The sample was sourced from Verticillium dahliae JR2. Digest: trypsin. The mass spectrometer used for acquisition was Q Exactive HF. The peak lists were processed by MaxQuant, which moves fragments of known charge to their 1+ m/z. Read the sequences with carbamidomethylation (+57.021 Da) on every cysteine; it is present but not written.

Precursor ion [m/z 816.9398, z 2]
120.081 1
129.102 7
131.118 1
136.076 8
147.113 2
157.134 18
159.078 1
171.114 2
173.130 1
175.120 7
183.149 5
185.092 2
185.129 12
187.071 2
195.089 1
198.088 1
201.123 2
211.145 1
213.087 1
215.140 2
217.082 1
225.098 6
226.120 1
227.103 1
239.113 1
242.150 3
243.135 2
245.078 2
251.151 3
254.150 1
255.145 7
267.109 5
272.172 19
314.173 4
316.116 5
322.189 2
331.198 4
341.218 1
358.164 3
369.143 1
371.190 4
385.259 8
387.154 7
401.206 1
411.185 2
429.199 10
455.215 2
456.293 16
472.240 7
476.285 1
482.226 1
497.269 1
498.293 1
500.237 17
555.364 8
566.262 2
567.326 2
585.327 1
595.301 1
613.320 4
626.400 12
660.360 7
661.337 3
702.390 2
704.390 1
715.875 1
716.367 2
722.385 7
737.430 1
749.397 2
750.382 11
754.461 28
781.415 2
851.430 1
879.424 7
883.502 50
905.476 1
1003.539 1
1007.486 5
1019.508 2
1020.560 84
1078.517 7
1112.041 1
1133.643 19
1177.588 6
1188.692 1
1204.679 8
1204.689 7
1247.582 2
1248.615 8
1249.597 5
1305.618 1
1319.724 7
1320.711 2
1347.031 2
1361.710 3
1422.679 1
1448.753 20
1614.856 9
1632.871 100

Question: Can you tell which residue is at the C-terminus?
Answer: The residue is arginine (R).

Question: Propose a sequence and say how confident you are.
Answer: AIEDALHEQAVALPR, 99%

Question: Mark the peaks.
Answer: a2 = 157.13 | internal-DA-CO = 159.08 | internal-AV = 171.11 | y1 = 175.12 | internal-LP-CO = 183.15 | b2 = 185.13 | internal-DA = 187.07 | internal-LP = 211.15 | internal-IE-CO = 215.14 | internal-ED-CO = 217.08 | internal-HE-CO = 239.11 | internal-AVA = 242.15 | internal-IE = 243.14 | internal-ED = 245.08 | internal-LH = 251.15 | y2-NH3 = 255.15 | internal-HE = 267.11 | y2 = 272.17 | b3 = 314.17 | internal-EDA = 316.12 | internal-ALH = 322.19 | internal-IED = 358.16 | y3 = 385.26 | a4 = 401.21 | b4-H2O = 411.19 | b4 = 429.20 | y4 = 456.29 | a5 = 472.24 | b5-H2O = 482.23 | b5 = 500.24 | y5 = 555.36 | y10++ = 567.33 | a6 = 585.33 | b6 = 613.32 | y6 = 626.40 | y12++ = 660.36 | y13-H2O++ = 715.88 | y13-NH3++ = 716.37 | a7 = 722.39 | y7-NH3 = 737.43 | b7 = 750.38 | y7 = 754.46 | y14++ = 781.42 | a8 = 851.43 | b8 = 879.42 | y8 = 883.50 | y9-NH3 = 1003.54 | b9 = 1007.49 | y9 = 1020.56 | b10 = 1078.52 | y10 = 1133.64 | b11 = 1177.59 | y11 = 1204.68 | b12 = 1248.62 | y12 = 1319.72 | b13 = 1361.71 | y13 = 1448.75 | parent = 1632.87